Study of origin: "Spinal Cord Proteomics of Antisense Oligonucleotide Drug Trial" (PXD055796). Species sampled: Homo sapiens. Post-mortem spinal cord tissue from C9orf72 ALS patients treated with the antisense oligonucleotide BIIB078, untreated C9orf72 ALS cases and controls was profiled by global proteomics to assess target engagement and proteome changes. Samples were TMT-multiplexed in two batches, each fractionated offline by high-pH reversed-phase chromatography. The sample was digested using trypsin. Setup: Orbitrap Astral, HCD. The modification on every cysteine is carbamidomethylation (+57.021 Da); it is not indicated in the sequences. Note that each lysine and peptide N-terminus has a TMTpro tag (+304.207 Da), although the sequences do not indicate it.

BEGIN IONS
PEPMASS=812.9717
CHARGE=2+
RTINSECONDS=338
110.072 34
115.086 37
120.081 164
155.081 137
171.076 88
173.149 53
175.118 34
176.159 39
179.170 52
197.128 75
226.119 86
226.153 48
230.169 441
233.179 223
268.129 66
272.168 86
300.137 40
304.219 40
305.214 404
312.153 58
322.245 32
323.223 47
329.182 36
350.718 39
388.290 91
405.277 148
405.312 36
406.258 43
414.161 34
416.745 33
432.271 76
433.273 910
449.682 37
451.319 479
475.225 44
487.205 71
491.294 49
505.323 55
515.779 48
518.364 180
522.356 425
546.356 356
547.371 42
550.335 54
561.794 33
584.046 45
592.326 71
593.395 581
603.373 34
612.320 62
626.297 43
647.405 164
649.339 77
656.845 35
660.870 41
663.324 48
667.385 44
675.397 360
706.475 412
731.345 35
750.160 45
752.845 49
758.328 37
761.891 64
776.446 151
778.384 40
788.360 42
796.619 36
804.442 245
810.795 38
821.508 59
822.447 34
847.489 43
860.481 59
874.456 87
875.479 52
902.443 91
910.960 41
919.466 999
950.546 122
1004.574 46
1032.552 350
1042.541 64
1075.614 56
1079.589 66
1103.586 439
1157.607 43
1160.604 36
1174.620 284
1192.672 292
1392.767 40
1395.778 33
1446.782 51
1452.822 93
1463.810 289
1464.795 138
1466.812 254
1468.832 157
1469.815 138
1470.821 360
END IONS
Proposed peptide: QLEEDIAAK 99%
Modifications: only the fixed ones | Elemental formula: C59[13C]14H123N13[15N]4O23 | Calculated mass: 1623.9329 Da | Backbone bonds with an ion: 8 of 8
Identified fragments: 305.214 cleaved tag, 405.277 a1, 433.273 b1, 451.319 y1, 487.205 internal-LEED, 518.364 a2, 522.356 y2, 546.356 b2, 593.395 y3, 647.405 a3, 675.397 b3, 706.475 y4, 776.446 a4, 804.442 b4, 821.508 y5, 902.443 b5-NH3, 919.466 b5, 950.546 y6, 1032.552 b6, 1079.589 y7, 1103.586 b7, 1157.607 b8-NH3, 1174.620 b8, 1192.672 y8